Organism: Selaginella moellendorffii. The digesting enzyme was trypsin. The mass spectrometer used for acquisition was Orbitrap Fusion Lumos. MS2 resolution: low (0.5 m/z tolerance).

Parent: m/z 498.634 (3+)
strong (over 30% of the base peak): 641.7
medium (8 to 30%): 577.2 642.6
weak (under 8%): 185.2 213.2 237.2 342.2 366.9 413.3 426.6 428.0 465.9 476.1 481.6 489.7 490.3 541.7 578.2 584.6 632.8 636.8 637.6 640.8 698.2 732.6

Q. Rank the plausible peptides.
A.
  VIEAMVPLLKPGAR - 99%

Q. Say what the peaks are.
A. 185.2 = a2, 213.2 = b2, 342.2 = b3, 426.6 = y8 2+, 465.9 = y13 3+, 476.1 = y9 2+, 541.7 = y10 2+, 577.2 = y11 2+, 641.7 = y12 2+, 698.2 = y13 2+

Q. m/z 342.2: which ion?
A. m/z: 342.2 | Ion: b3 | Description: the first 3 residues (VIE), charge 1+

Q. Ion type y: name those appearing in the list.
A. y8, y9, y10, y11, y12 and y13.

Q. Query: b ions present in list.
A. b2 and b3.

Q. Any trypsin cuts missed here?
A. No, none.